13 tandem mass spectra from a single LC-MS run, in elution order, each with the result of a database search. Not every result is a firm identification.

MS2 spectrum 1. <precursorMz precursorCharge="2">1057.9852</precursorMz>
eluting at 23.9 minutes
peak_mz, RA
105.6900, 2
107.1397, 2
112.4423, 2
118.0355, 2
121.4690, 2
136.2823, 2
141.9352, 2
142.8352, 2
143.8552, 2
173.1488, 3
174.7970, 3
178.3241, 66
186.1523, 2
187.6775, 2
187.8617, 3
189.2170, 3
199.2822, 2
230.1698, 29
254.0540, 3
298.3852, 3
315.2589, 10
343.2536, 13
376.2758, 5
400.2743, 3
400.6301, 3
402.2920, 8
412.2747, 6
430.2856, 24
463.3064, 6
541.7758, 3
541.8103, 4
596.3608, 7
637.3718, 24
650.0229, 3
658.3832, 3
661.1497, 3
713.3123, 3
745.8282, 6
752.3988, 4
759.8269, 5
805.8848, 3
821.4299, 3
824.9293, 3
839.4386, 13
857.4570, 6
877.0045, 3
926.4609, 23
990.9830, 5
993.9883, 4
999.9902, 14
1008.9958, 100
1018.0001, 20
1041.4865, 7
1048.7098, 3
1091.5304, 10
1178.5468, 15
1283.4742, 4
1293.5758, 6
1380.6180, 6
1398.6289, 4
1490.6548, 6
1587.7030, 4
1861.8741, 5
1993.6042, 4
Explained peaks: 376.2758 y1 | 463.3064 y2 | 637.3718 y4 | 752.3988 y5 | 839.4386 y6 | 926.4609 y7 | 1041.4865 y8 | 1178.5468 y9 | 1293.5758 y10 | 343.2536 b1 | 430.2856 b2 | 1490.6548 y12-H3PO4 | 745.8282 y12-H3PO4++ | 1587.7030 y13-H3PO4 | 412.2747 b2-H2O | 596.3608 b4-H3PO4 | 1091.5304 b8-H3PO4 | 1380.6180 b11-H3PO4 | 315.2589 a1 | 402.2920 a2 | 1008.9958 prec-H3PO4++ | 230.1698 tag ion
Proposed peptide: [+229.1629]-LSPS[+79.9663]QDHDSSDSSSK[+229.1629]
Estimated confidence: near certain
Other possibilities: none close
Precursor mass error: -0.6 ppm | Explained intensity: 60% | Bond coverage: 11 of 14 | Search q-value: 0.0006 | Source protein: Striated muscle-specific serine/threonine-protein kinase (Speg, Q62407) | Order taken from the database: P3-Q5

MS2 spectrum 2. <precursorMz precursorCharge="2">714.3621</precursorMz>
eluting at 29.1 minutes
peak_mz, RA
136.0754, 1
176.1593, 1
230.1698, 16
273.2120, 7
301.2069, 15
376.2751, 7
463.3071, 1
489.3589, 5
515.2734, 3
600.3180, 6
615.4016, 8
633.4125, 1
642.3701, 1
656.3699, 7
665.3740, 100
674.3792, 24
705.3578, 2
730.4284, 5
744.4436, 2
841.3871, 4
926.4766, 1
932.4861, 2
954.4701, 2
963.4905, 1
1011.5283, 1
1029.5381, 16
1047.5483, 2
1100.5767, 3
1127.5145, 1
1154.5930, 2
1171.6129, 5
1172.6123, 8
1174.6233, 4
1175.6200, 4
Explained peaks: 376.2751 y1 | 489.3589 y2 | 1127.5145 y8 | 301.2069 b1 | 600.3180 b4 | 615.4016 y4-H3PO4 | 730.4284 y5-H3PO4 | 932.4861 y7-H3PO4 | 1029.5381 y8-H3PO4 | 515.2734 y8-H3PO4++ | 841.3871 b7-H3PO4 | 954.4701 b8-H3PO4 | 273.2120 a1 | 665.3740 prec-H3PO4++ | 705.3578 prec-H2O++ | 230.1698 tag ion
Proposed peptide: [+229.1629]-APSDDGS[+79.9663]LK[+229.1629]
Estimated confidence: near certain
Other possibilities: none close
Precursor mass error: -1.0 ppm | Explained intensity: 74% | Bond coverage: 4 of 8 | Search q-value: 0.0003 | Source protein: Unconventional myosin-XVIIIa (Myo18a, Q9JMH9) | Order taken from the database: P2-D4, D5-S7

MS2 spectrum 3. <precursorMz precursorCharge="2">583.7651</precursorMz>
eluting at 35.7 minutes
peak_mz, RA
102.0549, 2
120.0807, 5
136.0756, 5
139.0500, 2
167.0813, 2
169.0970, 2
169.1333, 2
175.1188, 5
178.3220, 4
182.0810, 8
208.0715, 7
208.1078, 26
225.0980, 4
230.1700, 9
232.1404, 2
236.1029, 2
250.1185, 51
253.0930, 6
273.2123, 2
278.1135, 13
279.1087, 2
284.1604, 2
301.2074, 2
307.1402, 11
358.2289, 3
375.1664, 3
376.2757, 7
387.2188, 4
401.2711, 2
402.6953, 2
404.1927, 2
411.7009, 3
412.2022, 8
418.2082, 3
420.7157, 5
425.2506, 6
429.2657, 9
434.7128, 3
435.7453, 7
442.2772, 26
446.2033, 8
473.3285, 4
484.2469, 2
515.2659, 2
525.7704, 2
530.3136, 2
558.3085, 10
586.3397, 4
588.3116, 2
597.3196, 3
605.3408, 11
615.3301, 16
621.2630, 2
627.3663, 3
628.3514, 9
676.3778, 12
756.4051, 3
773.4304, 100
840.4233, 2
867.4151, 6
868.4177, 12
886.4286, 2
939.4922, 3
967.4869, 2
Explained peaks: 175.1188 y1 | 442.2772 y4 | 605.3408 y5 | 676.3778 y6 | 773.4304 y7 | 387.2188 y7++ | 435.7453 y8++ | 425.2506 y4-NH3 | 588.3116 y5-NH3 | 756.4051 y7-NH3 | 102.0549 a1 | 136.0756 imm(Y)
Proposed peptide: [+42.0106]-SS[+79.9663]PPAYPGIR
Estimated confidence: likely
Other possibilities: [+42.0106]-S[+79.9663]SPPAYPGIR [long shot]
The site of the modification is ambiguous.
Source protein: uridine/cytidine kinase (Uckl1, B7ZCR1)

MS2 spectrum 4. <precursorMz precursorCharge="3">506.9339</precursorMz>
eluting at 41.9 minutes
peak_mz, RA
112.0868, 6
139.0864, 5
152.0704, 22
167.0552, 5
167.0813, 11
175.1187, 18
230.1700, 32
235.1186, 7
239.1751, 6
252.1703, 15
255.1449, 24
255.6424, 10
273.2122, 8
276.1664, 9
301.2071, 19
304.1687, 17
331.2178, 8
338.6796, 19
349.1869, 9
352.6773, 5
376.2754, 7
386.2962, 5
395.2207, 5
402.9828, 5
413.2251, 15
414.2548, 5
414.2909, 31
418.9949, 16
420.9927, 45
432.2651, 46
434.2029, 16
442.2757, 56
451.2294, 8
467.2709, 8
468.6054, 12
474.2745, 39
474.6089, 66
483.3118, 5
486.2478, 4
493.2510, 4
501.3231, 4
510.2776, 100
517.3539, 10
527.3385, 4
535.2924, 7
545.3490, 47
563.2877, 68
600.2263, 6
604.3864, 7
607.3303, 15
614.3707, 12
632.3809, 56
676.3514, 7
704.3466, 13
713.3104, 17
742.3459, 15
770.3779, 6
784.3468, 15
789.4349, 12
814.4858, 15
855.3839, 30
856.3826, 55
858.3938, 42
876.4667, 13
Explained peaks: 175.1187 y1 | 276.1664 y2 | 413.2251 y3 | 510.2776 y4 | 255.6424 y4++ | 607.3303 y5 | 304.1687 y5++ | 331.2178 b1 | 432.2651 b2 | 545.3490 b3 | 632.3809 b4 | 493.2510 y4-NH3 | 676.3514 y6-H3PO4 | 338.6796 y6-H3PO4++ | 789.4349 y7-H3PO4 | 876.4667 y8-H3PO4 | 414.2548 b2-H2O | 527.3385 b3-H2O | 614.3707 b4-H2O | 814.4858 b6-H3PO4 | 517.3539 a3 | 604.3864 a4 | 474.2745 prec-H3PO4+++ | 112.0868 imm(R-NH3) | 230.1700 tag ion | 474.6089 prec-H3PO4+++ isotope
Proposed peptide: [+229.1629]-TTLSLS[+79.9663]PPHTR
Estimated confidence: near certain
Other possibilities: none close
Precursor mass error: -0.5 ppm | Explained intensity: 48% | Bond coverage: 9 of 10 | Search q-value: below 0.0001 | Source protein: DNA polymerase lambda (Poll, Q9QXE2) | Order taken from the database: L5-S6

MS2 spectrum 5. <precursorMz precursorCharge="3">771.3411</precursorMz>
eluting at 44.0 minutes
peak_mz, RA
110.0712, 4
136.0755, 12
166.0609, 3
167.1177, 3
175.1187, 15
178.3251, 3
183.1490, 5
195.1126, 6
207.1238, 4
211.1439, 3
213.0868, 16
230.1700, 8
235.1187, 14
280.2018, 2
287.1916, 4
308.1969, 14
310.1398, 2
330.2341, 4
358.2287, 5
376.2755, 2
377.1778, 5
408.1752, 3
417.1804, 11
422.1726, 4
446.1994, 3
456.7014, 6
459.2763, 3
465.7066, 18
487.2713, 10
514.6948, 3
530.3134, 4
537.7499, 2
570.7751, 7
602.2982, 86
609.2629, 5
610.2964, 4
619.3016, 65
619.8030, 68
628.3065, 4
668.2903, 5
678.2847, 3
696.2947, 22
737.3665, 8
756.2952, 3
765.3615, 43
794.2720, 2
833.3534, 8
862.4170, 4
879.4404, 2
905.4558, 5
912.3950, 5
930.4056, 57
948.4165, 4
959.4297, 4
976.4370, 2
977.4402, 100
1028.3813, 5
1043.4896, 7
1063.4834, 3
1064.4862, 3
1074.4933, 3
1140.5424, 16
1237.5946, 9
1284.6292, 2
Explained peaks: 175.1187 y1 | 377.1778 y3 | 794.2720 y6 | 1028.3813 y8 | 514.6948 y8++ | 668.2903 y11++ | 287.1916 b1 | 358.2287 b2 | 487.2713 b3 | 602.2982 b4 | 765.3615 b5 | 862.4170 b6 | 977.4402 b7 | 1074.4933 b8 | 1284.6292 b10 | 446.1994 y4-H3PO4 | 609.2629 y5-H3PO4 | 696.2947 y6-H3PO4 | 833.3534 y7-H3PO4 | 417.1804 y7-H3PO4++ | 930.4056 y8-H3PO4 | 465.7066 y8-H3PO4++ | 1043.4896 y9-H3PO4 | 1140.5424 y10-H3PO4 | 570.7751 y10-H3PO4++ | 1237.5946 y11-H3PO4 | 619.3016 y11-H3PO4++ | 959.4297 b7-H2O | 330.2341 a2 | 459.2763 a3 | 737.3665 a5 | 167.1177 int. PP-CO | 183.1490 int. PL-CO | 195.1126 int. PP | 207.1238 int. PH-CO | 211.1439 int. PL | 213.0868 int. PD | 235.1187 int. PH | 308.1969 int. PPL | 310.1398 int. PDP | 110.0712 imm(H) | 136.0755 imm(Y) | 230.1700 tag ion | 619.8030 y11-H3PO4++ isotope
Proposed peptide: [+229.1629]-GAEDYPDPPLPHSYS[+79.9663]SDR
Estimated confidence: very likely
Other possibilities: none close
Precursor mass error: +0.8 ppm | Explained intensity: 91% | Bond coverage: 12 of 17 | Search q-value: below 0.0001 | Source protein: Sorbin and SH3 domain-containing protein 2 (Sorbs2, Q3UTJ2) | Order taken from the database: P9-L10, P11-H12, S13-S15, S16-D17

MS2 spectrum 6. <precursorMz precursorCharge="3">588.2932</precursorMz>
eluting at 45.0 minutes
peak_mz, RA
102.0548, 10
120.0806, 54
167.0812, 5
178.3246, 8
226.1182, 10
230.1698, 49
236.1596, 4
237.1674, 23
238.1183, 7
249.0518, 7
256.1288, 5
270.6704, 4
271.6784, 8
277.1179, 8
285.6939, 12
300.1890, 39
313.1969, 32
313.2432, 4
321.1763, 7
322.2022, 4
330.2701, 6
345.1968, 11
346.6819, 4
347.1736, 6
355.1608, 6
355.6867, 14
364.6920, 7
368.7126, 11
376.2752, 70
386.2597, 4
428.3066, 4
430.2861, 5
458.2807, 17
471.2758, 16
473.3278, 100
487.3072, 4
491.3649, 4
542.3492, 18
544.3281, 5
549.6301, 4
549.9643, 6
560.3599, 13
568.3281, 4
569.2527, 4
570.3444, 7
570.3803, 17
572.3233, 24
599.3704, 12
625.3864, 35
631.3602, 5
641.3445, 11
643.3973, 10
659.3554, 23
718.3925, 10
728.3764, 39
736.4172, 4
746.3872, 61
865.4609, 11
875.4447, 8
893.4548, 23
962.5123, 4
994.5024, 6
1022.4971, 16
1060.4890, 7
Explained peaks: 376.2752 y1 | 473.3278 y2 | 237.1674 y2++ | 345.1968 b1 | 458.2807 b2 | 572.3233 b3 | 659.3554 b4 | 746.3872 b5 | 893.4548 b6 | 1022.4971 b7 | 542.3492 y3-H3PO4 | 271.6784 y3-H3PO4++ | 643.3973 y4-H3PO4 | 322.2022 y4-H3PO4++ | 641.3445 b4-H2O | 728.3764 b5-H2O | 875.4447 b6-H2O | 430.2861 a2 | 544.3281 a3 | 631.3602 a4 | 718.3925 a5 | 865.4609 a6 | 994.5024 a7 | 277.1179 int. FE | 102.0548 imm(E) | 120.0806 imm(F) | 230.1698 tag ion
Proposed peptide: [+229.1629]-DLNSSFETS[+79.9663]PK[+229.1629]
Estimated confidence: very likely
Other possibilities: [+229.1629]-DLNSSFET[+79.9663]SPK[+229.1629] [long shot]
The site of the modification is ambiguous.
Precursor mass error: -0.8 ppm | Explained intensity: 64% | Bond coverage: 9 of 10 | Source protein: Serine/threonine-protein kinase VRK3 (Vrk3, Q8K3G5) | Order taken from the database: T8-S9

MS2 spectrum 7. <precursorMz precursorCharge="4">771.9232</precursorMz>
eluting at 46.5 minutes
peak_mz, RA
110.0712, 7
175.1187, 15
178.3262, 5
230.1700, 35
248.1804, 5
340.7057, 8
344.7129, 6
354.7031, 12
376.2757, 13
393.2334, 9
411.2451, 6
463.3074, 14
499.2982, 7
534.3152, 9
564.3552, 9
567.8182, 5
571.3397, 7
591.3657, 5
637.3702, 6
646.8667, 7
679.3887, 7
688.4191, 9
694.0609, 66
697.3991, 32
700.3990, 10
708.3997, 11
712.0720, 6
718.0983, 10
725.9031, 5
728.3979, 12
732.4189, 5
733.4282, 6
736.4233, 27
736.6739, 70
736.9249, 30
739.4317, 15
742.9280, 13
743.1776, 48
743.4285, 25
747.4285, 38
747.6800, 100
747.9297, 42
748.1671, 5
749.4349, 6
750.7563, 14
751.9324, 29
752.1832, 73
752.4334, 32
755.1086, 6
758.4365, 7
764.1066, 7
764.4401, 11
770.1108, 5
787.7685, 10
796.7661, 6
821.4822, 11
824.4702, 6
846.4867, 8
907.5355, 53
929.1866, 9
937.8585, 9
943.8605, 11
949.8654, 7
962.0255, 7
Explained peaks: 175.1187 y1 | 499.2982 y4 | 697.3991 y6 | 907.5355 y8 | 393.2334 b1 | 646.8667 b7++ | 728.3979 b8++ | 637.3702 b10+++ | 796.7661 b14+++ | 679.3887 y6-H2O | 747.4285 prec-H3PO4++++ | 230.1700 tag ion | 747.6800 prec-H3PO4++++ isotope | 747.9297 prec-H3PO4++++ 2nd isotope
Proposed peptide: [+229.1629]-YVQGEEK[+229.1629]YPK[+229.1629]TS[+79.9663]PLPTPVQR
Estimated confidence: likely
Other possibilities: [+229.1629]-YVQGEEK[+229.1629]Y[+79.9663]PK[+229.1629]TSPLPTPVQR [long shot]; [+229.1629]-YVQGEEK[+229.1629]YPK[+229.1629]T[+79.9663]SPLPTPVQR [long shot]
The site of the modification is ambiguous.
Source protein: Cardiac-enriched FHL2-interacting protein (CEFIP, D3Z1D3)

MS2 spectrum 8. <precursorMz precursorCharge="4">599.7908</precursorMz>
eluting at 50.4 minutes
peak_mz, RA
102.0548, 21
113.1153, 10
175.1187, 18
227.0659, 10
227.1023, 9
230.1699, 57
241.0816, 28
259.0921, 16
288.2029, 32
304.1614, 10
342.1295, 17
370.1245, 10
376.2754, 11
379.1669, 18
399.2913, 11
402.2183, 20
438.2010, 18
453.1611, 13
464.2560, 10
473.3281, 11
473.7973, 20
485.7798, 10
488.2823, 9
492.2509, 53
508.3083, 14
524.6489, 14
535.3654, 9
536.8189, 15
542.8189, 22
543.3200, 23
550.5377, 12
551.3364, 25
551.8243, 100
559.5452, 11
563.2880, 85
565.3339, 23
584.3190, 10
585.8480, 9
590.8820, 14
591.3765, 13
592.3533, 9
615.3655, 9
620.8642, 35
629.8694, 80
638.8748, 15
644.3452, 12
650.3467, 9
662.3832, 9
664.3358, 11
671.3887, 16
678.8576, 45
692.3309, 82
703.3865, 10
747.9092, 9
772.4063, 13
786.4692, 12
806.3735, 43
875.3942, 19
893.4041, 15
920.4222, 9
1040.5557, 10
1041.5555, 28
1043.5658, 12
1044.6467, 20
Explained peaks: 175.1187 y1 | 288.2029 y2 | 488.2823 y4 | 473.7973 y6++ | 650.3467 y9++ | 678.8576 y10++ | 379.1669 b1 | 492.2509 b2 | 563.2880 b3 | 692.3309 b4 | 806.3735 b5 | 893.4041 b6 | 508.3083 y7-H3PO4++ | 551.8243 y8-H3PO4++ | 629.8694 y10-H3PO4++ | 703.3865 y11-H3PO4++ | 875.3942 b6-H2O | 464.2560 a2 | 664.3358 a4 | 102.0548 imm(E) | 230.1699 tag ion
Proposed peptide: [+229.1629]-C[+45.9877]LAENSM[+15.9949]GVSS[+79.9663]TK[+229.1629]AELR
Estimated confidence: very likely
Other possibilities: none close
Precursor mass error: -0.5 ppm | Explained intensity: 55% | Bond coverage: 12 of 16 | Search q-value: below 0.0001 | Source protein: Obscurin (Obscn, A2AAJ9) | Order taken from the database: V9-S11, T12-K13, A14-E15

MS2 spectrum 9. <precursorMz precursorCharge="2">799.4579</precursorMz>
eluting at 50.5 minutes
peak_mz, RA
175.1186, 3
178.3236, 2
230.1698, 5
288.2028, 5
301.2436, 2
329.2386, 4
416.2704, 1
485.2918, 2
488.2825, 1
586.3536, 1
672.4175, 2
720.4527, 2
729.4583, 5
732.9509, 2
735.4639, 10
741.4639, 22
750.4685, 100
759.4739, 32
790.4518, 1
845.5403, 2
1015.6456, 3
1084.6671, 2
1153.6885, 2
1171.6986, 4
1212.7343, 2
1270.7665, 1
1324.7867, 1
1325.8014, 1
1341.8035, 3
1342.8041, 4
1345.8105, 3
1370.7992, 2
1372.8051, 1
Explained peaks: 175.1186 y1 | 288.2028 y2 | 488.2825 y4 | 845.5403 y5 | 1015.6456 y7 | 329.2386 b1 | 416.2704 b2 | 1084.6671 y8-H3PO4 | 1171.6986 y9-H3PO4 | 586.3536 y9-H3PO4++ | 485.2918 b3-H3PO4 | 1212.7343 b8-H3PO4 | 301.2436 a1 | 750.4685 prec-H3PO4++ | 790.4518 prec-H2O++ | 230.1698 tag ion
Proposed peptide: [+229.1629]-VSS[+79.9663]AVK[+229.1629]AELR
Estimated confidence: near certain
Other possibilities: none close
Precursor mass error: +0.4 ppm | Explained intensity: 60% | Bond coverage: 7 of 9 | Source protein: Serine/threonine-protein phosphatase 2A 65 kDa regulatory subunit A alpha isoform (Ppp2r1a, Q76MZ3) | Order taken from the database: A4-V5, A7-E8

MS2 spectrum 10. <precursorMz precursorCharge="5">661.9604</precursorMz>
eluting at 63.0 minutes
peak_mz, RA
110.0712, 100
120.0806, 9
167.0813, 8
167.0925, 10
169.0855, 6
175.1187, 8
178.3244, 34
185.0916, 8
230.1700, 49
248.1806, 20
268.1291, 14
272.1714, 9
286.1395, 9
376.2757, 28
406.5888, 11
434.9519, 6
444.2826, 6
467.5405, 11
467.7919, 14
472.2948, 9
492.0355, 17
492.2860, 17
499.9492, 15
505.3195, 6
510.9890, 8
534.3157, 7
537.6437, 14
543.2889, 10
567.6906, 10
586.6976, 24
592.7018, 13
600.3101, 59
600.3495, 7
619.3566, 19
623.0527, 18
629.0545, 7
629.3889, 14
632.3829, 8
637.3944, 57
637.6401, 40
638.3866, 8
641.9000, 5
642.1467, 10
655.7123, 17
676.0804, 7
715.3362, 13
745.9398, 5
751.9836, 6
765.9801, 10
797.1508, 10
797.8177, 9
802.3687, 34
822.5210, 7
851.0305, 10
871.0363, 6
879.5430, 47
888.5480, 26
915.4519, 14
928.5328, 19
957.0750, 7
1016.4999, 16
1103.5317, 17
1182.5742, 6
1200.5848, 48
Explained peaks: 175.1187 y1 | 272.1714 y2 | 543.2889 y5 | 600.3101 y6 | 715.3362 y7 | 802.3687 y8 | 915.4519 y9 | 1016.4999 y10 | 1103.5317 y11 | 1200.5848 y12 | 600.3495 b12+++ | 928.5328 b13++ | 619.3566 b13+++ | 1182.5742 y12-H2O | 765.9801 b10-H3PO4++ | 822.5210 b11-H3PO4++ | 851.0305 b12-H3PO4++ | 879.5430 b13-H3PO4++ | 167.0813 int. PS-H2O | 185.0916 int. PS | 268.1291 int. PST-H2O | 286.1395 int. PST | 110.0712 imm(H) | 230.1700 tag ion
Proposed peptide: [+229.1629]-NK[+229.1629]PRPPSLS[+79.9663]LLGGHLPSTLSDGPSSPR
Estimated confidence: toss-up
Other possibilities: [+229.1629]-NK[+229.1629]PRPPS[+79.9663]LSLLGGHLPSTLSDGPSSPR [toss-up]
The site of the modification is ambiguous.
Source protein: Cdc42-interacting protein 4 (Trip10, Q8CJ53)

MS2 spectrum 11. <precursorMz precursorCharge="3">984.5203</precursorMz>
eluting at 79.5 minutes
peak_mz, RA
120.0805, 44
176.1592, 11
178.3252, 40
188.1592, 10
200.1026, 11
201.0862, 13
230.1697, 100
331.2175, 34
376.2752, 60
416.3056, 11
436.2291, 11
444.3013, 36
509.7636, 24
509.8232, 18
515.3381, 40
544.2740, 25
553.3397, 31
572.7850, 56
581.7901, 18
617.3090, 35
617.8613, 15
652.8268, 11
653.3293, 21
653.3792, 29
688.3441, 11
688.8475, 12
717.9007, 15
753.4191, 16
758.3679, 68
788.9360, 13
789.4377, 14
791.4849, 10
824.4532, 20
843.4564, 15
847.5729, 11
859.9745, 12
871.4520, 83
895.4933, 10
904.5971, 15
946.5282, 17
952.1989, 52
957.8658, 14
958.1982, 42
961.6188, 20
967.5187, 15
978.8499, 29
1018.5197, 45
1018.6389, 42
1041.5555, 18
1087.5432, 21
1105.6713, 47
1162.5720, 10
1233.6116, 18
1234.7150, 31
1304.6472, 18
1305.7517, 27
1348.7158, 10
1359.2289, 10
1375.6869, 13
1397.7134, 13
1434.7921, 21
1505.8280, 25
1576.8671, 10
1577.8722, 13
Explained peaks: 376.2752 y1 | 847.5729 y4 | 904.5971 y5 | 961.6188 y6 | 1018.6389 y7 | 509.8232 y7++ | 1105.6713 y8 | 553.3397 y8++ | 1234.7150 y9 | 617.8613 y9++ | 1305.7517 y10 | 653.3792 y10++ | 1434.7921 y11 | 717.9007 y11++ | 1505.8280 y12 | 753.4191 y12++ | 1576.8671 y13 | 788.9360 y13++ | 824.4532 y14++ | 859.9745 y15++ | 895.4933 y16++ | 967.5187 y18++ | 331.2175 b1 | 444.3013 b2 | 515.3381 b3 | 758.3679 b4 | 871.4520 b5 | 1018.5197 b6 | 1162.5720 b8 | 1233.6116 b9 | 1304.6472 b10 | 1375.6869 b11 | 1087.5432 b7-H2O | 416.3056 a2 | 843.4564 a5 | 978.8499 prec-NH3+++ | 200.1026 int. GAA | 201.0862 int. AE | 120.0805 imm(F) | 230.1697 tag ion | 789.4377 y13++ isotope | 1577.8722 y13 isotope
Proposed peptide: [+229.1629]-TLAY[+79.9663]LFSGAAAAAEAESGGGGGK[+229.1629]K[+229.1629]
Estimated confidence: near certain
Other possibilities: none close
Precursor mass error: -0.6 ppm | Explained intensity: 71% | Bond coverage: 20 of 23 | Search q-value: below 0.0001 | Source protein: Myosin-1 (Myh1, Q5SX40) | Order taken from the database: S7-G8, G21-K23

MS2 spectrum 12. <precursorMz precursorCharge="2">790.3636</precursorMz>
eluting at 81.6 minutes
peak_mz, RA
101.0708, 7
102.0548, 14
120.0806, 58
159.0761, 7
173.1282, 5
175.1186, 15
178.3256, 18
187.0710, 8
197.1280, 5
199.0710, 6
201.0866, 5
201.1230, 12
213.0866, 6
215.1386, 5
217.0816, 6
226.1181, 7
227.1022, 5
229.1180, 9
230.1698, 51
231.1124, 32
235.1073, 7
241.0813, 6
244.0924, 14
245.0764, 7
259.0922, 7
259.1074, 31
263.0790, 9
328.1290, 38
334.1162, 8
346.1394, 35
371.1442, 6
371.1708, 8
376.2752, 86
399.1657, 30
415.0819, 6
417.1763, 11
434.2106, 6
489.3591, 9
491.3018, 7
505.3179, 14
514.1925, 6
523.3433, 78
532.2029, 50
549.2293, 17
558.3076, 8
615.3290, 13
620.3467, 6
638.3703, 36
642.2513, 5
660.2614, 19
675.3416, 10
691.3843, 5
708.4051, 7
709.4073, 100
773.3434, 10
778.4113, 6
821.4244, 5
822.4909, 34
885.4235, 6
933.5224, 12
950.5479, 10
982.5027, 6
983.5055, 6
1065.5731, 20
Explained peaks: 376.2752 y1 | 523.3433 y2 | 638.3703 y3 | 709.4073 y4 | 822.4909 y5 | 950.5479 y6 | 1065.5731 y7 | 933.5224 y6-NH3 | 259.1074 b2-H3PO4 | 346.1394 b3-H3PO4 | 417.1763 b4-H3PO4 | 532.2029 b5-H3PO4 | 660.2614 b6-H3PO4 | 773.3434 b7-H3PO4 | 159.0761 int. SA | 187.0710 int. AD | 235.1073 int. FS | 244.0924 int. DQ | 101.0708 imm(Q) | 120.0806 imm(F) | 230.1698 tag ion
Proposed peptide: [+42.0106]-S[+79.9663]FSADQIADFK[+229.1629]
Estimated confidence: toss-up
Other possibilities: [+42.0106]-SFS[+79.9663]ADQIADFK[+229.1629] [toss-up]
The site of the modification is ambiguous.

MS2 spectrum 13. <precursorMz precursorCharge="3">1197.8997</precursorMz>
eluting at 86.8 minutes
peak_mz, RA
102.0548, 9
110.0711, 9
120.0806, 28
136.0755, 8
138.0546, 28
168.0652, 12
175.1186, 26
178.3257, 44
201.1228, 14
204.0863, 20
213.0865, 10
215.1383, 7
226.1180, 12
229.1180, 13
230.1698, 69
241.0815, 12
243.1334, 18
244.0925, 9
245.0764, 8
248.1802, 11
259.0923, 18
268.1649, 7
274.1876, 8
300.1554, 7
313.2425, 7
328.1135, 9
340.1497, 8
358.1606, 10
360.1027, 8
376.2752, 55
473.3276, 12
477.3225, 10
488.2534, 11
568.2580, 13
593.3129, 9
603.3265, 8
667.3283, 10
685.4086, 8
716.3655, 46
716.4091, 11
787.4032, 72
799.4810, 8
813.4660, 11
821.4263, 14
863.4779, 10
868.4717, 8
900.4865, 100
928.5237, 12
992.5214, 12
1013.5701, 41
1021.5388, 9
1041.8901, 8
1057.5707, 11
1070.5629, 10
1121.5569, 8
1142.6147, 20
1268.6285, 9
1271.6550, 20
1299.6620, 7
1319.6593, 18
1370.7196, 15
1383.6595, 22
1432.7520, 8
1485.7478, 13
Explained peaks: 175.1186 y1 | 274.1876 y2 | 568.2580 y4 | 667.3283 y5 | 488.2534 b2 | 716.3655 b4 | 787.4032 b5 | 900.4865 b6 | 1013.5701 b7 | 1142.6147 b8 | 1271.6550 b9 | 1370.7196 b10 | 1485.7478 b11 | 603.3265 y5-CH4SO | 716.4091 y6-CH4SO | 863.4779 y7-CH4SO | 992.5214 y8-CH4SO | 1121.5569 y9-CH4SO | 1268.6285 y10-CH4SO | 1383.6595 y11-CH4SO | 300.1554 int. LDA | 340.1497 int. ELD-H2O | 358.1606 int. ELD | 360.1027 int. DED | 102.0548 imm(E) | 120.0806 imm(F) | 230.1698 tag ion
Proposed peptide: [+229.1629]-EELDAIIEEVDEDGSGTIDFEEFLVM[+15.9949]M[+15.9949]VR
Estimated confidence: very likely
Other possibilities: none close
Precursor mass error: +1.1 ppm | Explained intensity: 55% | Bond coverage: 13 of 28 | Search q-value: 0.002 | Source protein: Troponin C, skeletal muscle (Tnnc2, P20801) | Order taken from the database: E1-E2, L3-D4, E12-L24

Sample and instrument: organism=Mus musculus. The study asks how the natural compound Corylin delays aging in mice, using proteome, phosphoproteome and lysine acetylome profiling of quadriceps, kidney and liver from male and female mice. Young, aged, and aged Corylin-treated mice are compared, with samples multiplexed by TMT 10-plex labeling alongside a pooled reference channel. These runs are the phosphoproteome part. Sample details: strain: C57BL/6J; material: quadriceps muscle; extract: TiO2 phosphopeptide enrichment (acetyl-lysine flow-through); sex: female; mixed groups: young, aged, aged + Corylin, pooled reference. Proteins were digested with trypsin. Spectra from Orbitrap Fusion Lumos.